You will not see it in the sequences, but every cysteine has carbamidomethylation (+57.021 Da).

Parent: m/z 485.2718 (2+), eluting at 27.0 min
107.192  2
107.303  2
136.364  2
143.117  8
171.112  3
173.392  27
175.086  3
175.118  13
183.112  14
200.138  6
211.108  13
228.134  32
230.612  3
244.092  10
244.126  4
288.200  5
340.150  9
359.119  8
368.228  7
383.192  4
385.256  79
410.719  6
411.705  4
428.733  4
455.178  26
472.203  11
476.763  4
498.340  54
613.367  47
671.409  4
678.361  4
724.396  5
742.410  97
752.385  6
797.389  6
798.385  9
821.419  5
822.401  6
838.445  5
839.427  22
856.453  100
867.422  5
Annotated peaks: 175.118 y1 +R, 288.200 y2 +L, 385.256 y3 +P, 498.340 y4 +I, 613.367 y5 +D, 742.410 y6 +E, 856.453 y7 +N, 428.733 y7 2+, 228.134 b2 +IN, 472.203 b4 +ED, 368.228 y3-NH3, 724.396 y6-H2O, 838.445 y7-H2O, 839.427 y7-NH3, 211.108 b2-NH3, 340.150 b3-NH3, 455.178 b4-NH3, 200.138 a2, 476.763 precursor-NH3 2+, 244.092 int. NE, 359.119 int. NED
Suggested sequence: INEDIPLR
Probability: 99%
Also possible: -
Formula: C42H72N12O14; Calculated monoisotopic mass: 968.5291 Da; Error: -0.0 ppm; Bonds covered: 7 of 7; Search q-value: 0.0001; From protein: Putative alcohol dehydrogenase D (adhD, A0A0D8FUA1)

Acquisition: Biological source: Ferrimicrobium acidiphilum DSM 19497. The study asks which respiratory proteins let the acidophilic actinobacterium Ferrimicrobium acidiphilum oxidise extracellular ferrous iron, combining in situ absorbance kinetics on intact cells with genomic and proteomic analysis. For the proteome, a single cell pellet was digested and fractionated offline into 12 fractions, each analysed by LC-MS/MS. Conditions of this sample: run type: fraction series; strain: DSM 19497; material: cells; fraction: basic reverse phase fraction 05. Enzymatic digestion was performed using trypsin. Spectra from Orbitrap Fusion, fragmentation method HCD.